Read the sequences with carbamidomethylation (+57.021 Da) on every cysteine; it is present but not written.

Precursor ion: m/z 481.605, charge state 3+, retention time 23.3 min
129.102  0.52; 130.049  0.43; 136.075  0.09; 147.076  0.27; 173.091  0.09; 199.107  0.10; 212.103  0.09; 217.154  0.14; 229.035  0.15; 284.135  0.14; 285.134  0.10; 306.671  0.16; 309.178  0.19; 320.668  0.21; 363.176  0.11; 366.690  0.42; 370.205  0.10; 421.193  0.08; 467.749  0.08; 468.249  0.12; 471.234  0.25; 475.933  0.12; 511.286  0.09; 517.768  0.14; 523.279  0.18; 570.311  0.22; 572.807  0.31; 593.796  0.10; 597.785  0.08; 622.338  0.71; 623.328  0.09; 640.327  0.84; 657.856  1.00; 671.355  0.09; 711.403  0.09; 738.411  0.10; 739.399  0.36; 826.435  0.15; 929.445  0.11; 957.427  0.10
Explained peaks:
309.178	y6^2
366.690	y7^2
475.933	precursor-NH3^3
511.286	b10-H2O^2
523.279	y10^2
572.807	y11^2
622.338	y12^2
657.856	y13^2
929.445	y9-NH3
Putative peptide: KAVVVVDDRGRATG, probability 90%
Calculated mass: 1441.8001 Da
Bond coverage: 6 of 13
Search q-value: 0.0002
Neutral mass: 1441.793 Da
Order taken from the database: V5-D7, R9-G14

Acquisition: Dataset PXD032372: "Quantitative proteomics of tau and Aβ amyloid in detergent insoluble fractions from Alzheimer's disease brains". Sample from Homo sapiens. Conditions of this sample: material: frontal cortex; clinical group: Alzheimer's disease. Proteins were subjected to digestion with Lys-N. Instrument and fragmentation method: Orbitrap Eclipse, HCD.